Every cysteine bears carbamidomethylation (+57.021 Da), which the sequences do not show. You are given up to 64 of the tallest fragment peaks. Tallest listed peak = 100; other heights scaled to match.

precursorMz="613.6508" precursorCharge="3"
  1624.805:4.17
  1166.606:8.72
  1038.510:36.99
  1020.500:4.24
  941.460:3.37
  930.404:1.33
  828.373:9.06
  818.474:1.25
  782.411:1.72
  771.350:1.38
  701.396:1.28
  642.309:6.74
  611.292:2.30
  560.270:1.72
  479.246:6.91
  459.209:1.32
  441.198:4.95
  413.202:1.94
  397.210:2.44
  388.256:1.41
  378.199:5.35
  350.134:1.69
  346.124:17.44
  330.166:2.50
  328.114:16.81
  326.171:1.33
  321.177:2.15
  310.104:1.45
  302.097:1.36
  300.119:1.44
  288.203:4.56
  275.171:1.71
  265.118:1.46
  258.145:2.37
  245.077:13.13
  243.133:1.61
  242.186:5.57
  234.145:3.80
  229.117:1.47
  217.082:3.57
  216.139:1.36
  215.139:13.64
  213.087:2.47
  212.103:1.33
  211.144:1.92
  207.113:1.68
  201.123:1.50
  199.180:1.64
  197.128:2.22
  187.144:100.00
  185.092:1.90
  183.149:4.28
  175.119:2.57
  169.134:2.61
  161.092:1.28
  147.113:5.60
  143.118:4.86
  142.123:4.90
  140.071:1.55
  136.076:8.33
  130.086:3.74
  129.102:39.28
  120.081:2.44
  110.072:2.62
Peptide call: TIDETLKPIGEYTGSSK (0.99)
Mods: none
Chemical formula: C80H131N19O30
Calculated mass: 1837.9309 Da
Error: -0.2 ppm
Explained intensity: 86%
Backbone bonds with an ion: 14 of 16
Precursor neutral mass: 1837.931 Da
Residues the ladder does not order: T1-I2, T5-L6
Peak annotations:
129.102  y1-H2O
130.086  y1-NH3
136.076  Imm-Y
147.113  y1
161.092  y3²⁺
183.149  internal PI-CO
187.144  a2
197.128  b2-H2O
201.123  internal ID-CO
211.144  internal PI
215.139  b2
217.082  internal DE-CO
229.117  internal ID
234.145  y2
242.186  internal LK
245.077  internal DE
265.118  internal YT
321.177  y3
328.114  internal DET-H2O
330.166  b3
346.124  internal DET
350.134  internal GEY
378.199  y4
397.210  internal PIGE
441.198  b4-H2O
459.209  b4
479.246  y5
560.270  internal PIGEY
642.309  y6
771.350  y7
828.373  y8
941.460  y9
1020.500  y10-H2O
1038.510  y10
1166.606  y11
1624.805  y15

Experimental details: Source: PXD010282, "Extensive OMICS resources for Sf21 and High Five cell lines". Species listed for the study: Spodoptera frugiperda and Trichoplusia ni. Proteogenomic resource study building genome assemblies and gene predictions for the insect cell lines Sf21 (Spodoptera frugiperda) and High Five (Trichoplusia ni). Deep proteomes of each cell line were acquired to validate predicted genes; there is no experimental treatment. Sample conditions: strain: Sf21; material: cells; extract: tryptic peptides, high pH reversed-phase prefractionated; method: MaxQuant Andromeda peak list, HCD FTMS. enzyme=trypsin. Fragments with a clear isotope pattern were recalculated as singly charged ions.